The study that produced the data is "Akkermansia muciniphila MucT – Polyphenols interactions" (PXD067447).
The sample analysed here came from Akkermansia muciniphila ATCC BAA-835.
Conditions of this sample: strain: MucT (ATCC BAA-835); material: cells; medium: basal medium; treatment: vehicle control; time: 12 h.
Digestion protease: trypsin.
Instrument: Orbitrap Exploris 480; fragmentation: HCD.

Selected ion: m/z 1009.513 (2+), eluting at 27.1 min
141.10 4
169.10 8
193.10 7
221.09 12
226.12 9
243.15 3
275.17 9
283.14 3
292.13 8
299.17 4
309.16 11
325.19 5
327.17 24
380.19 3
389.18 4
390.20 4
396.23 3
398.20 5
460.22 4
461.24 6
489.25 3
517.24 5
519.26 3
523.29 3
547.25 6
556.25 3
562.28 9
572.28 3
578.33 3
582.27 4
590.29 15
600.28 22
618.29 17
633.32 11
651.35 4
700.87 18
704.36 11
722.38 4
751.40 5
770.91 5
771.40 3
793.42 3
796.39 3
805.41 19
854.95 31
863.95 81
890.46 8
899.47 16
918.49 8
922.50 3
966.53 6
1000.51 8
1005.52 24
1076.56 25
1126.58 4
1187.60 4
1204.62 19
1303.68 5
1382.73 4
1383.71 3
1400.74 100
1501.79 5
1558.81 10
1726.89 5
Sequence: GYAPAGTPVQASITAATADGAK, very strong
Mods: none
Elemental formula: C87H140N24O31
Share of listed intensity explained: 90%
Cleavages seen: 18 of 21
From protein: Alpha-2-macroglobulin domain protein (Amuc_1565, B2ULJ9)
Organism: Akkermansia muciniphila
Observed mass: 2017.011 Da
Order not shown by the fragments: G1-Y2, G20-K22
Fragment annotation:
y(3)+: 275.17
y(4)+: 390.20
y(5)+: 461.24
y(6)+: 562.28
y(7)+: 633.32
y(8)+: 704.36
y(9)+: 805.41
y(10)+: 918.49
y(11)+: 1005.52
y(12)+: 1076.56
y(13)+: 1204.62
y(14)+: 1303.68
y(15)+: 1400.74
y(15)++: 700.87
y(16)+: 1501.79
y(16)++: 751.40
y(17)+: 1558.81
y(19)+: 1726.89
y(19)++: 863.95
y(20)++: 899.47
b(2)+: 221.09
b(3)+: 292.13
b(4)+: 389.18
b(5)+: 460.22
b(6)+: 517.24
b(7)+: 618.29
y(13)-NH3+: 1187.60
y(15)-H2O+: 1382.73
y(15)-NH3+: 1383.71
y(17)-H2O++: 770.91
y(17)-NH3++: 771.40
y(19)-H2O++: 854.95
y(20)-H2O++: 890.46
b(7)-H2O+: 600.28
b(9)-H2O+: 796.39
a(2)+: 193.10
a(6)+: 489.25
a(7)+: 590.29
parent-H2O++: 1000.51
int. AP-CO: 141.10
int. AP: 169.10
int. PAG: 226.12
int. VQA: 299.17
int. PVQ: 325.19
int. PAGT: 327.17
int. PVQA: 396.23
int. PAGTPV: 523.29